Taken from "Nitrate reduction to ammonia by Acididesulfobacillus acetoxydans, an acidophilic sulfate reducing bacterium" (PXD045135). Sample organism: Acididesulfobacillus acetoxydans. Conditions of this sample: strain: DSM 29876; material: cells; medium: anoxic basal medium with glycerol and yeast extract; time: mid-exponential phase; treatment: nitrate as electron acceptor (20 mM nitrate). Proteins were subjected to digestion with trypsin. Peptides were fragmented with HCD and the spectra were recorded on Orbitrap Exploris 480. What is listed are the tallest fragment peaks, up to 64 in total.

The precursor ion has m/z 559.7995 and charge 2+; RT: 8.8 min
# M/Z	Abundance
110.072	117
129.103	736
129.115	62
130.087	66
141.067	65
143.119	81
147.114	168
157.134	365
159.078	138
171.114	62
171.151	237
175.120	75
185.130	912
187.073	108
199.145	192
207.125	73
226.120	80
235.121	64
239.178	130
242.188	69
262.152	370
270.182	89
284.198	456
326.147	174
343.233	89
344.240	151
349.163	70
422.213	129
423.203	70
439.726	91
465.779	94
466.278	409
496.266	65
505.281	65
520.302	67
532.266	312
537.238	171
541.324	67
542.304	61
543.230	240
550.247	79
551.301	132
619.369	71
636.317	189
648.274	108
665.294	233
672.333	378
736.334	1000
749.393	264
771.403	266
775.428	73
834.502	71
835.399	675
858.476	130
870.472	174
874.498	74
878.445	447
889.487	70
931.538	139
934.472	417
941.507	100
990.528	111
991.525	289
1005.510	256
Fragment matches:
147.114,y1 +K
422.213,y3 +M(ox)Q
537.238,y4 +D
665.294,y5 +Q
736.334,y6 +A
835.399,y7 +V
934.472,y8 +V
1005.510,y9 +A
185.130,b2 +IA
284.198,b3 +V
129.103,y1-H2O
130.087,y1-NH3
648.274,y5-NH3
672.333,y6-CH4SO
771.403,y7-CH4SO
870.472,y8-CH4SO
941.507,y9-CH4SO
157.134,a2
270.182,internal AVV
Putative peptide: IAVVAQDM(ox)QK
Conf.: 99%
Mods: oxidation on M8
Formula: C47H83N13O16S
Calculated monoisotopic mass: 1117.5801 Da
Precursor mass error: +3.8 ppm
Bonds covered: 8 of 9
Source protein: NADH oxidase (DEACI_0915, A0A8S0VW01)
Protein's organism: Acididesulfobacillus acetoxydans
Neutral mass: 1117.584 Da
Order not shown by the fragments: M8-Q9